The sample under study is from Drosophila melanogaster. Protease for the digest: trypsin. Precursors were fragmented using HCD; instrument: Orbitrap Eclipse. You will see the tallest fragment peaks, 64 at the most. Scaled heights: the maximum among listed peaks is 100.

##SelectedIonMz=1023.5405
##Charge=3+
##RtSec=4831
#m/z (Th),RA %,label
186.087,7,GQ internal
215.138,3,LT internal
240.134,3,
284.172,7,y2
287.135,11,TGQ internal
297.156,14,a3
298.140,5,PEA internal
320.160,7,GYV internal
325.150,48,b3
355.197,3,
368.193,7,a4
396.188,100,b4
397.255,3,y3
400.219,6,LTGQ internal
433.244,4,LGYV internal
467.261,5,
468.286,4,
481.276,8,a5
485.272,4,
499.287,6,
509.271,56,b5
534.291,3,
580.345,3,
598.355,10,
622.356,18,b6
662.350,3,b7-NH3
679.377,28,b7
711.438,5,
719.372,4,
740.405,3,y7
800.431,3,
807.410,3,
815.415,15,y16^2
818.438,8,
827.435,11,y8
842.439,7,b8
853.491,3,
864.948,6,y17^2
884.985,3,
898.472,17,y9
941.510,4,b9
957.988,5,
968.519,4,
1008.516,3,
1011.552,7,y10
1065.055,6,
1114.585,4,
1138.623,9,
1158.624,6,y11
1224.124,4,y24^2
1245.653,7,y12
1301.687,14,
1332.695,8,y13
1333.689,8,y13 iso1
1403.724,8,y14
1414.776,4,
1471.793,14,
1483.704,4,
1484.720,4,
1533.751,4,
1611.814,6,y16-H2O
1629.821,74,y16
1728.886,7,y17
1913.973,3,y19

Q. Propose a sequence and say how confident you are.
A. (-17.03)-QNVALLGYVLTGQVPEASSFLASNSAALHK 99%

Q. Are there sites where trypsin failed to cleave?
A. No missed cleavages.